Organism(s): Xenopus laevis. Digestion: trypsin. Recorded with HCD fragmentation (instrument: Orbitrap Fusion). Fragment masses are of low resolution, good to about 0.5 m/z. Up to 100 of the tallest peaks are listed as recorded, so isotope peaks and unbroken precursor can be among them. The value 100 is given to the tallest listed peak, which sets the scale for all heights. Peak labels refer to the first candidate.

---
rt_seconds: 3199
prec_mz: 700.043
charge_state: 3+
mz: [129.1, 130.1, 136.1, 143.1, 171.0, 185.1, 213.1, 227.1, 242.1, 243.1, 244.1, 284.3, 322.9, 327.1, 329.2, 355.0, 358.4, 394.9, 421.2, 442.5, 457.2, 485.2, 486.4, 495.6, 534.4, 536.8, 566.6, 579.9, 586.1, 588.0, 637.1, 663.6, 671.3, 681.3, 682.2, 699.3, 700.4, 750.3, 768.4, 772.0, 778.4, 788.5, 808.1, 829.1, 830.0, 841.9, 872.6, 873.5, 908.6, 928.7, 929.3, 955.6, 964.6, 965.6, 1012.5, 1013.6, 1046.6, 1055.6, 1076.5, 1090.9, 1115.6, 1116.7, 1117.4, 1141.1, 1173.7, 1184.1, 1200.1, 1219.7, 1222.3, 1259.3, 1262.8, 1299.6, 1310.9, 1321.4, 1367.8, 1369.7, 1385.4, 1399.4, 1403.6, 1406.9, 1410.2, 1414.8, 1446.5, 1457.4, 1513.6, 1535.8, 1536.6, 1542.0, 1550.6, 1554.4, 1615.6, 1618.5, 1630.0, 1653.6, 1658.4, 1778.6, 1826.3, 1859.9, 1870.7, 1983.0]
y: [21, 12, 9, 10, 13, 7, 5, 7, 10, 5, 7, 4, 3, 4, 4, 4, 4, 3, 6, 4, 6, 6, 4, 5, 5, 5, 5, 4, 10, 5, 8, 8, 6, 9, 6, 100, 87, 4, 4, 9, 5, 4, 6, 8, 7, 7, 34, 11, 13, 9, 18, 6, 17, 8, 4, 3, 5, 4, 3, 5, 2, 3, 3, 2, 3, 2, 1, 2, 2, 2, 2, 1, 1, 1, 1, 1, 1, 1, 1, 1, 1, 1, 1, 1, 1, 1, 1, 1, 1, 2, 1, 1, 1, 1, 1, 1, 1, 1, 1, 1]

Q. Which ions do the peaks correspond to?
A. 872.6 y15++, 929.3 y16++, 964.6 y17++, 171.0 b2, 242.1 b3, 772.0 y13++, 829.1 y14++, 663.6 y11++, 355.0 b4, 327.1 a4, 1367.8 b13, 1618.5 b15

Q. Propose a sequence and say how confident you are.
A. GLALSNSEVIRQVHNSFAR, 85%